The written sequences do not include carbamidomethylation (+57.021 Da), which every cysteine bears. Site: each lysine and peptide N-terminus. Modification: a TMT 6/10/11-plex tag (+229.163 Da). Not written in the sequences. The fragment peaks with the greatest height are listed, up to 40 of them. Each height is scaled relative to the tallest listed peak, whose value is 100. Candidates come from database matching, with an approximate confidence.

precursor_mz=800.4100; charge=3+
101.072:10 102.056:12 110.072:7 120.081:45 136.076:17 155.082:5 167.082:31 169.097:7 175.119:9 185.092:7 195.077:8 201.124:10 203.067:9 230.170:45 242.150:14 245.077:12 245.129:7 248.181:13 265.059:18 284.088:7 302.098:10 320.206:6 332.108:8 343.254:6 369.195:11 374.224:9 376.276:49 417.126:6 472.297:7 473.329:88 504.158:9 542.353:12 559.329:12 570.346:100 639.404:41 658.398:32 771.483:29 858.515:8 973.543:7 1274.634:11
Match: LESVISDEGDLQFPS(+79.97)PK (99%)
Calculated mass: 2398.2075 Da | Error: +0.3 ppm | Matched intensity: 71% | Organism: Homo sapiens | Residues the ladder does not order: E8-D10, L11-F13, P14-S15
Marked peaks:
101.072 10 imm Q
102.056 12 imm E
110.072 7 ?
120.081 45 imm F
136.076 17 ?
155.082 5 ?
167.082 31 ?
169.097 7 ?
175.119 9 ?
185.092 7 ?
195.077 8 ?
201.124 10 int. IS
203.067 9 int. SD
230.170 45 tag ion
242.150 14 int. LQ
245.077 12 int. DE
245.129 7 int. FP
248.181 13 ?
265.059 18 int. PS(+79.97)
284.088 7 int. DEG-H2O
302.098 10 int. DEG
320.206 6 y4-H3PO4++
332.108 8 int. SDE
343.254 6 b1
369.195 11 y4++
374.224 9 ?
376.276 49 y1
417.126 6 int. DEGD
472.297 7 b2
473.329 88 y2
504.158 9 ?
542.353 12 y3-H3PO4
559.329 12 b3
570.346 100 ?
639.404 41 y4-H3PO4
658.398 32 b4
771.483 29 b5
858.515 8 b6
973.543 7 b7
1274.634 11 b10

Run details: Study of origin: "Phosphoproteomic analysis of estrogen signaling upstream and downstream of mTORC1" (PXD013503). Species sampled: Homo sapiens. The sample: strain: MCF-7; material: cells; mixed conditions: estrogen; estrogen plus rapamycin. Spectra from Q Exactive.